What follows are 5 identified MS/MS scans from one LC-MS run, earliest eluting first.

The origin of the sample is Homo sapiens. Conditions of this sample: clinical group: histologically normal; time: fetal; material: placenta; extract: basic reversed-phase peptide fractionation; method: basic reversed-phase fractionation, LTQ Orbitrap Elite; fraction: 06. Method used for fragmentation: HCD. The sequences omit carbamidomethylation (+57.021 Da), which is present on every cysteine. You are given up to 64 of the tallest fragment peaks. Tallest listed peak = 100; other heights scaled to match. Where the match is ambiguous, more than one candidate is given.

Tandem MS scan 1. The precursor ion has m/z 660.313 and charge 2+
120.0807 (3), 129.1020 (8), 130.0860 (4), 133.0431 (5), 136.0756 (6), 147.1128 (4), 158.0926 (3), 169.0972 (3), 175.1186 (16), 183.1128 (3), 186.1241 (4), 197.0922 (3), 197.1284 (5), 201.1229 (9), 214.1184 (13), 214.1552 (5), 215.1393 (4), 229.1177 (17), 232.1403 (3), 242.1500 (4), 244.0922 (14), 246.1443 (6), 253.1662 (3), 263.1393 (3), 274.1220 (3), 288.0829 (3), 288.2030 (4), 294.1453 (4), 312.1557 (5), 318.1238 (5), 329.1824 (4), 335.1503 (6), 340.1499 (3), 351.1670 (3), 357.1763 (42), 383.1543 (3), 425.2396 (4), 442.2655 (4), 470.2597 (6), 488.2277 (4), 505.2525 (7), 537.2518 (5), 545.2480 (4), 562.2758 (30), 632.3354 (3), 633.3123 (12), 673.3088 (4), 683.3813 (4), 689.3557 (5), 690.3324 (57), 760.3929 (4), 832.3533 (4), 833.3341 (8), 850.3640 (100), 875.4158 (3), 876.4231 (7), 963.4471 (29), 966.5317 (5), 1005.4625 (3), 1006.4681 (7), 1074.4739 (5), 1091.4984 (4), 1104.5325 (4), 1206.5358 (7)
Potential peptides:
* LDQLCGAGGLCR	very strong
PTMs: only the fixed ones; Calculated mass: 1318.6122 Da; Matched intensity: 73%; Bond coverage: 10 of 11; Protein match: Laminin subunit alpha-5 (LAMA5, O15230); Taxon: Homo sapiens; Order not fixed by the main ion series: G9-L10
Fragment annotation: immonium C(cam) = 133.04, y(1)-NH3 = 158.09, y(1) = 175.12, a(2) = 201.12, internal QL-CO = 214.16, b(2) = 229.12, internal QL = 242.15, internal DQ = 244.09, internal LC = 274.12, y(2)-NH3 = 318.12, a(3) = 329.18, y(2) = 335.15, b(3)-NH3 = 340.15, b(3) = 357.18, a(4) = 442.27, b(4) = 470.26, y(4)-NH3 = 488.23, y(4) = 505.25, y(5)-NH3 = 545.25, y(5) = 562.28, y(6) = 633.31, y(7)-NH3 = 673.31, y(7) = 690.33, y(8)-NH3 = 833.33, y(8) = 850.36, y(9) = 963.45, y(10)-NH3 = 1074.47, y(10) = 1091.50, y(11) = 1206.54

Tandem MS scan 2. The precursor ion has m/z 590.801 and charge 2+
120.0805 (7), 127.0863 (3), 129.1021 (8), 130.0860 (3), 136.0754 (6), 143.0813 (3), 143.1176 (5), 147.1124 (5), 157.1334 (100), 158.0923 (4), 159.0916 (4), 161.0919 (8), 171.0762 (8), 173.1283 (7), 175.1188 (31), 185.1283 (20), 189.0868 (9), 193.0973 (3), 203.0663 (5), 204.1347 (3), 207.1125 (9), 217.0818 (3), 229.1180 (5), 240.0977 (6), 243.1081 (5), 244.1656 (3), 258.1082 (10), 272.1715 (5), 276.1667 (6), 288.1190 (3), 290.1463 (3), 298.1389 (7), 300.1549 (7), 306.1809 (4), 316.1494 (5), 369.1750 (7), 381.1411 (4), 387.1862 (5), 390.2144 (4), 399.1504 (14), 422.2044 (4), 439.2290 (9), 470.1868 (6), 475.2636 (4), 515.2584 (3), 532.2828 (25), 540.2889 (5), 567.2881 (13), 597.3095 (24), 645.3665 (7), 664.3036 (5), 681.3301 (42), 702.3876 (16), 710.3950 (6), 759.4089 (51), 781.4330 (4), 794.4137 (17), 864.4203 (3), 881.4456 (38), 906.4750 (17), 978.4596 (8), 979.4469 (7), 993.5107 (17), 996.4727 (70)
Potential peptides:
* AIDSLNQYTR	very strong
PTMs: none; Calculated mass: 1179.5884 Da; Matched intensity: 57%; Bond coverage: 8 of 9; Protein match: Kynurenine--oxoglutarate transaminase 3 (KYAT3, Q6YP21); Taxon: Homo sapiens; Order not fixed by the main ion series: A1-I2
Fragment annotation: immonium Y = 136.08, a(2) = 157.13, y(1)-NH3 = 158.09, y(1) = 175.12, b(2) = 185.13, internal DS = 203.07, internal ID = 229.12, internal NQ = 243.11, y(2) = 276.17, internal IDS-H2O = 298.14, b(3) = 300.15, internal IDS = 316.15, b(4)-H2O = 369.18, b(4) = 387.19, y(3)-NH3 = 422.20, y(3) = 439.23, y(4) = 567.29, y(5)-NH3 = 664.30, y(5) = 681.33, y(6) = 794.41, y(7)-NH3 = 864.42, y(7) = 881.45, y(8)-H2O = 978.46, y(8)-NH3 = 979.45, y(8) = 996.47

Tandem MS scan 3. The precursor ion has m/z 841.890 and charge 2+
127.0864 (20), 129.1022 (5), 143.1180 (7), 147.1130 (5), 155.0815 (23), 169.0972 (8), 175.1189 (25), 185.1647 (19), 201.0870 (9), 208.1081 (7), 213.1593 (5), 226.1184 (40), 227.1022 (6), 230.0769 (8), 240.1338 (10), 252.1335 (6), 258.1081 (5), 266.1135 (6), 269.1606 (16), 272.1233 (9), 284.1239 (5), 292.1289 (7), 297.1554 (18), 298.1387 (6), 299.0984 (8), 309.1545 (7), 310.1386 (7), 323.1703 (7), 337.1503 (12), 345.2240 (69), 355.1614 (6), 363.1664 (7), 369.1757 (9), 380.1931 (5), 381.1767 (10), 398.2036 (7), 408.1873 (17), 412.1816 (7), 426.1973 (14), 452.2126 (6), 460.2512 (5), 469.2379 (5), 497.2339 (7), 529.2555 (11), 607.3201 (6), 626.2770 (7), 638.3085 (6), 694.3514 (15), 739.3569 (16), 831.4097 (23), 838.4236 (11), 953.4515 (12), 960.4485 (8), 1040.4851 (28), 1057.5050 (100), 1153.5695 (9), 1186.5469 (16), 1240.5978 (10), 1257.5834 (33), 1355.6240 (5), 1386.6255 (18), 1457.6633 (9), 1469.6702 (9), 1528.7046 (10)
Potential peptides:
* GPAAEAEPEHSFDGLR	very strong
PTMs: none; Calculated mass: 1681.7696 Da; Matched intensity: 72%; Bond coverage: 13 of 15; Protein match: Plectin (PLEC, Q15149); Taxon: Homo sapiens; Order not fixed by the main ion series: G1-P2, G14-L15
Fragment annotation: a(2) = 127.09, b(2) = 155.08, internal PA = 169.10, y(1) = 175.12, internal AE = 201.09, b(3)-H2O = 208.11, b(3) = 226.12, internal EP = 227.10, internal PAA = 240.13, a(4) = 269.16, internal AAE = 272.12, b(4) = 297.16, internal AEP = 298.14, y(3) = 345.22, internal PAAE = 369.18, a(5) = 398.20, b(5)-H2O = 408.19, b(5) = 426.20, y(4) = 460.25, a(6) = 469.24, b(6) = 497.23, y(9)^2 = 529.26, y(5) = 607.32, b(7) = 626.28, y(6) = 694.35, y(7) = 831.41, y(8) = 960.45, y(9)-NH3 = 1040.49, y(9) = 1057.51, y(10) = 1186.55, y(11) = 1257.58, y(12) = 1386.63, y(13) = 1457.66, y(14) = 1528.70

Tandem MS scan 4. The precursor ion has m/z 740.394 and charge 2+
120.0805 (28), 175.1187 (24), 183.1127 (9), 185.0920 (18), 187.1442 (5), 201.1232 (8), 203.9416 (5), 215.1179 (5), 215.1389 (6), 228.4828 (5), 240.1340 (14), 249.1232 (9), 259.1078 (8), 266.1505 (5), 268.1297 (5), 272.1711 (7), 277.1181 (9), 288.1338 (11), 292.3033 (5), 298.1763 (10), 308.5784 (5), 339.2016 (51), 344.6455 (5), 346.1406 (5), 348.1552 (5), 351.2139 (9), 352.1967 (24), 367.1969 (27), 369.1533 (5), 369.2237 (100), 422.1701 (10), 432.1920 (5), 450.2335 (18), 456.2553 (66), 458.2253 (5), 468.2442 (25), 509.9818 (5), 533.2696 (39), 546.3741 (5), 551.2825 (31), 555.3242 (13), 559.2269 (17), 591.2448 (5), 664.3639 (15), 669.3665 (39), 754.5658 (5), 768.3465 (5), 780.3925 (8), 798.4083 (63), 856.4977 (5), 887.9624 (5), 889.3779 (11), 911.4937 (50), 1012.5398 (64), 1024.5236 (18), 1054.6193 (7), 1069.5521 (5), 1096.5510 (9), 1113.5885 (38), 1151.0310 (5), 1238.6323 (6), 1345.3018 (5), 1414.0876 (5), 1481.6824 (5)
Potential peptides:
* [Gln->pyro-Glu]-QGVVTTLENVSPPR	very strong
PTMs: cyclisation to pyroglutamate on the N-terminus; Calculated mass: 1478.7729 Da; Matched intensity: 74%; Bond coverage: 11 of 13; Protein match: Fibronectin (FN1, P02751); Taxon: Homo sapiens; Order not fixed by the main ion series: Q1-V3
Fragment annotation: y(1) = 175.12, internal VT-H2O = 183.11, internal SP = 185.09, internal TL-CO = 187.14, internal VT = 201.12, internal TL = 215.14, a(3) = 240.13, b(3) = 268.13, y(2) = 272.17, a(4) = 339.20, y(3)-H2O = 351.21, y(3)-NH3 = 352.20, b(4) = 367.20, y(3) = 369.22, b(5)-H2O = 450.23, y(4) = 456.26, internal TLEN = 458.23, b(5) = 468.24, b(6)-H2O = 551.28, y(5) = 555.32, b(7)-H2O = 664.36, y(6) = 669.37, y(7)-H2O = 780.39, y(7) = 798.41, y(8) = 911.49, y(9) = 1012.54, b(10) = 1024.52, y(10)-NH3 = 1096.55, y(10) = 1113.59

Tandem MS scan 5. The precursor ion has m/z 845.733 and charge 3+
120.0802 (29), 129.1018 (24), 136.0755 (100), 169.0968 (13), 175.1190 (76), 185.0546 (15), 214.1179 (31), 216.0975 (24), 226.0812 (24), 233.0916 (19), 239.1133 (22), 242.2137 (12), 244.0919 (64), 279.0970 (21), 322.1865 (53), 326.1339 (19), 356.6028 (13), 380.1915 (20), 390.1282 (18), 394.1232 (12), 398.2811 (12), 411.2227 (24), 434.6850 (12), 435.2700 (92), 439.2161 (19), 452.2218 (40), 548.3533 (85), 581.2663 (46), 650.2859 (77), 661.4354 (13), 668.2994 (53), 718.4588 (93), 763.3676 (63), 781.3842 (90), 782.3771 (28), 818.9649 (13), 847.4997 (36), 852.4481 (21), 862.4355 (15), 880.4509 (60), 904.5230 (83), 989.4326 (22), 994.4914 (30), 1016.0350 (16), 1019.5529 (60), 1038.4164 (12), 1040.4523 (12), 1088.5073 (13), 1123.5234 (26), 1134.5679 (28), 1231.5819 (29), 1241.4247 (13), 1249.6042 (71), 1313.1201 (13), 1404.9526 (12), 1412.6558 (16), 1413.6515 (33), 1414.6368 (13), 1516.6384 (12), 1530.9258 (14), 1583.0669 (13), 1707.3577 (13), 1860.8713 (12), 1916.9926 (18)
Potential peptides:
* HTNVESLVNEYDDN[Deamidated]GEGIILFR	strong
PTMs: deamidation on N14; Calculated mass: 2534.1925 Da; Matched intensity: 75%; Bond coverage: 19 of 21; Protein match: Protein disulfide-isomerase A3 (PDIA3, P30101); Taxon: Homo sapiens; Order not fixed by the main ion series: H1-T2, N3-V4
Fragment annotation: immonium F = 120.08, immonium Y = 136.08, y(1) = 175.12, internal NV = 214.12, internal TN = 216.10, internal NE-H2O = 226.08, b(2) = 239.11, internal NE = 244.09, internal YD = 279.10, y(2) = 322.19, internal YDD = 394.12, y(3) = 435.27, b(4) = 452.22, y(4) = 548.35, b(5) = 581.27, b(6)-H2O = 650.29, y(5) = 661.44, b(6) = 668.30, y(6) = 718.46, b(7)-H2O = 763.37, b(7) = 781.38, y(7) = 847.50, b(8)-H2O = 862.44, b(8) = 880.45, y(8) = 904.52, b(9) = 994.49, y(9) = 1019.55, b(10) = 1123.52, y(10) = 1134.57, y(11)-H2O = 1231.58, y(11) = 1249.60, y(12) = 1412.66, b(13) = 1516.64